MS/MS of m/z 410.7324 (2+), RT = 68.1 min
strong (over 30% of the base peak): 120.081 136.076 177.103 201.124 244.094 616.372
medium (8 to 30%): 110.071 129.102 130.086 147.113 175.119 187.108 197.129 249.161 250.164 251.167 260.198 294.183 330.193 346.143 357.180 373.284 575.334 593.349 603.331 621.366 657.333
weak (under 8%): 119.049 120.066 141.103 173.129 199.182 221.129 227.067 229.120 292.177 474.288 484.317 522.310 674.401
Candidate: GFDQILK
Probability: 0.99
Theoretical neutral mass: 819.4491 Da | Precursor mass error: +1.5 ppm | Explained intensity: 45% | Backbone bonds with an ion: 4 of 6 | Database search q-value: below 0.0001 | Protein: Conserved protein (Rv1977, O53978) | Residues: 37-43 | Species: Mycobacterium tuberculosis | Measured neutral mass: 819.450 Da | Order not fixed by the main ion series: G1-F2, D3-Q4
Explained peaks: y1 at 147.11 | y2 at 260.20 | y3 at 373.28 | y5 at 616.37 | y1-H2O at 129.10 | y1-NH3 at 130.09 | y4-NH3 at 484.32 | b6-NH3 at 657.33 | a2 at 177.10 | internal DQI at 357.18 | immonium F at 120.08

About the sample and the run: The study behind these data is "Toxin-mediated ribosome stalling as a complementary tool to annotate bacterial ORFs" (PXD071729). The sample comes from Mycobacterium tuberculosis H37Rv. The protease here was trypsin. The data come from Orbitrap Eclipse.